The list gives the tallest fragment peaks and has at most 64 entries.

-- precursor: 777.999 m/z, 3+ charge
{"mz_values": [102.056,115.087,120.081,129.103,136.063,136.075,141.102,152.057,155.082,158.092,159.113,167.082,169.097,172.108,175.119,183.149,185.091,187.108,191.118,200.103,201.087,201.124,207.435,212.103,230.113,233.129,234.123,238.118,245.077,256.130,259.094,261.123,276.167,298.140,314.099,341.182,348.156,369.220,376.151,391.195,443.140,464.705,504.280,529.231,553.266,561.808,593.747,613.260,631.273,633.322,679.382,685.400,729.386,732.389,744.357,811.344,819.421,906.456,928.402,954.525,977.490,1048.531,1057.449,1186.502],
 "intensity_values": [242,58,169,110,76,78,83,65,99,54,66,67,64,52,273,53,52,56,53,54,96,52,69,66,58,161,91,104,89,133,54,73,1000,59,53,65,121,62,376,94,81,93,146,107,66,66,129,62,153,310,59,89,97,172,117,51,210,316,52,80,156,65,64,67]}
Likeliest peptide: PYDPSALS(+79.97)DEEAASSVELDTR
Estimated confidence: confident, 99%
Lower-ranked matches: n/a
Modifications: phosphorylation on S8
Explained intensity: 70%
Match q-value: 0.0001
Taxon: Neurospora crassa
Stretches of unproven order: P1-Y2, P4-A6, S8-E11
Explained peaks: 175.119 is y(1) | 276.167 is y(2) | 391.195 is y(3) | 504.280 is y(4) | 633.322 is y(5) | 732.389 is y(6) | 819.421 is y(7) | 906.456 is y(8) | 977.490 is y(9) | 1048.531 is y(10) | 261.123 is b(2) | 376.151 is b(3) | 631.273 is b(6) | 744.357 is b(7) | 158.092 is y(1)-NH3 | 613.260 is b(6)-H2O | 928.402 is b(9)-H3PO4 | 1057.449 is b(10)-H3PO4 | 1186.502 is b(11)-H3PO4 | 233.129 is a(2) | 348.156 is a(3) | 159.113 is internal SV-CO | 167.082 is internal PS-H2O | 169.097 is internal SV-H2O | 185.091 is internal PS | 187.108 is internal SV | 201.087 is internal EA | 212.103 is internal AAS-H2O | 230.113 is internal AAS | 238.118 is internal PSA-H2O | 245.077 is internal DE | 256.130 is internal PSA | 259.094 is internal EE | 102.056 is immonium E | 136.075 is immonium Y

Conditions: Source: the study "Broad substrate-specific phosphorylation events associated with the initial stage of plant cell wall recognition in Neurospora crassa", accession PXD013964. The sample is from Neurospora crassa. The sample: strain: FGSC 2489; genotype: wild type; medium: Vogel's salts, pre-grown on 2% sucrose; treatment: D-galacturonic acid + L-rhamnose; dose: 1 mM each; time: 2 minute; extract: IMAC phosphopeptide enrichment. Digestion: trypsin. Tandem mass spectra were obtained on Q Exactive.